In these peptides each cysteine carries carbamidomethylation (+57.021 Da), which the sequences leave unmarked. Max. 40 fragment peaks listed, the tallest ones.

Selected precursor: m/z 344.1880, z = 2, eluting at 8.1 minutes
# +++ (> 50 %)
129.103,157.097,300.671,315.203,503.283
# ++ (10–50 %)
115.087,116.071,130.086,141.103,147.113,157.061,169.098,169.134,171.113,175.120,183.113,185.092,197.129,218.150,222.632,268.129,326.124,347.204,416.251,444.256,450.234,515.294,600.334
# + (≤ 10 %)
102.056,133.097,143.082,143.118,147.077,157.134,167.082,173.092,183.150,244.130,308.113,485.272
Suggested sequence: SPSTPAK, 0.99
Chemical formula: C29H50N8O11; Theoretical neutral mass: 686.3599 Da; Matched intensity: 65%; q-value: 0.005; Species: Homo sapiens
Marked peaks:
- y_1-18, 129.103
- y_1-17, 130.086
- internal-PA-28, 141.103
- y_1, 147.113
- a_2, 157.097
- b_2-18, 167.082
- internal-PA, 169.098
- b_2, 185.092
- y_2, 218.150
- a_3, 244.130
- y_6(2+), 300.671
- y_3, 315.203
- y_4, 416.251
- y_5-18, 485.272
- y_5, 503.283
- y_6, 600.334

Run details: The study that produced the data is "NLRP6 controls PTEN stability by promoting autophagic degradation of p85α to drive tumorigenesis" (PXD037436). Sample origin: Homo sapiens. Conditions of this sample: treatment: Flag-p85α plasmid transfection; extract: anti-Flag immunoprecipitation, SDS-PAGE in-gel digest. The sample was digested using trypsin. Data were collected with HCD fragmentation on Q Exactive.